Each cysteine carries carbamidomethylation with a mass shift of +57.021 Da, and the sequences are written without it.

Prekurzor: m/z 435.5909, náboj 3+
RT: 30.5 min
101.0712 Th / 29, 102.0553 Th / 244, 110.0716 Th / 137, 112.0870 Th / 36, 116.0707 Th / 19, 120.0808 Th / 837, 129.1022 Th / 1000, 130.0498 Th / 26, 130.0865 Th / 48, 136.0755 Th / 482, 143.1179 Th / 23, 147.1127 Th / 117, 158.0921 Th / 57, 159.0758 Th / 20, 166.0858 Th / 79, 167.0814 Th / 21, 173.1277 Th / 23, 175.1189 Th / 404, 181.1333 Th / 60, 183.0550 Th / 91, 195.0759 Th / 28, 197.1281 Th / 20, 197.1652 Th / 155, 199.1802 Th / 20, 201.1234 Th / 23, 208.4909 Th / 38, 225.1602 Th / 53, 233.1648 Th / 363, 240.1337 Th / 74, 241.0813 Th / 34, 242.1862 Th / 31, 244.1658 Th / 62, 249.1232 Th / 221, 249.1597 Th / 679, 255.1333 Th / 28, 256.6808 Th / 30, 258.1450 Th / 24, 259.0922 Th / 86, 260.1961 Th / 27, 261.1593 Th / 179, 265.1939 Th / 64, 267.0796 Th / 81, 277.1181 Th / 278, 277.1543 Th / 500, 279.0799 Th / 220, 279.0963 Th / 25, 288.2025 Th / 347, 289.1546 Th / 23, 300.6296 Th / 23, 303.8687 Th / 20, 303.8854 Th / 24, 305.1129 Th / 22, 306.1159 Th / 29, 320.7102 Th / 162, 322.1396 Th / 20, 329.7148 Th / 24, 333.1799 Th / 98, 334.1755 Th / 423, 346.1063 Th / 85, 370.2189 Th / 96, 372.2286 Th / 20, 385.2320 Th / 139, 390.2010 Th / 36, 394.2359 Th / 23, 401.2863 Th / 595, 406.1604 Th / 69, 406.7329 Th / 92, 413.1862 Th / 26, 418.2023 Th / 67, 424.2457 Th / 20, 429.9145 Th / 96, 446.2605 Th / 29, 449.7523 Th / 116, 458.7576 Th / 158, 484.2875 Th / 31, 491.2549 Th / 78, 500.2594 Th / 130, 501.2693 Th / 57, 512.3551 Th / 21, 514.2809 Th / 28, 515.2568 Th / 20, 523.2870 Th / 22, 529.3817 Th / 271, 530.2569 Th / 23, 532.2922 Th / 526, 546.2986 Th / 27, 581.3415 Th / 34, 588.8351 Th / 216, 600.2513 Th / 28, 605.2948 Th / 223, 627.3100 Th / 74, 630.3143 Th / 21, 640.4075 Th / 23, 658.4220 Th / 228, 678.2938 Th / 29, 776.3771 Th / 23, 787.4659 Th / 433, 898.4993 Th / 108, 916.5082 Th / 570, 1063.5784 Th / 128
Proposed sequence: KLFEEEKLLR
Reliability: 0.99
Could also be: none close
Mods: none
Molecular formula: C60H101N15O17
Calculated mass: 1303.7500 Da
Matched intensity: 56%
From protein: Large ribosomal subunit protein bL9m (MRPL9, Q9BYD2)
Organism: Homo sapiens
Observed mass: 1303.751 Da
Order not fixed by the main ion series: none
Interpreted peaks: 102.0553 is imm(E); 112.0870 is imm(R-NH3); 120.0808 is imm(F); 158.0921 is y1-NH3; 175.1189 is y1; 225.1602 is b2-NH3; 233.1648 is int LF-CO; 240.1337 is int EK-H2O; 241.0813 is int EE-H2O; 242.1862 is b2; 249.1232 is int FE-CO; 256.6808 is y4-NH3++; 258.1450 is int EK; 259.0922 is int EE; 261.1593 is int LF; 265.1939 is y4++; 277.1181 is int FE; 288.2025 is y2; 320.7102 is y5-H2O++; 329.7148 is y5++; 372.2286 is b3-NH3; 385.2320 is y6-H2O++; 390.2010 is int LFE; 394.2359 is y6++; 401.2863 is y3; 406.1604 is int FEE; 429.9145 is parent-NH3+++; 449.7523 is y7-H2O++; 458.7576 is y7++; 501.2693 is b4-NH3; 512.3551 is y4-NH3; 523.2870 is y8-H2O++; 529.3817 is y4; 532.2922 is y8++; 588.8351 is y9++; 630.3143 is b5-NH3; 640.4075 is y5-H2O; 658.4220 is y5; 776.3771 is b6; 787.4659 is y6; 898.4993 is y7-H2O; 916.5082 is y7; 1063.5784 is y8

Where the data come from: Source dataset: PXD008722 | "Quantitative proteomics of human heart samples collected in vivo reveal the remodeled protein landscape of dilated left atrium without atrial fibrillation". Source species: Homo sapiens. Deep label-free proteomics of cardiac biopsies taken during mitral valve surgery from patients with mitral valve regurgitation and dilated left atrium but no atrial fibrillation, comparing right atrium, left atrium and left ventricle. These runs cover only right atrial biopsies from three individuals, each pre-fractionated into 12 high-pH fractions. Recorded for this sample: material: right atrium biopsy; clinical group: mitral valve regurgitation; fraction: 1. Enzyme: trypsin. Recorded with HCD fragmentation (instrument: Q Exactive).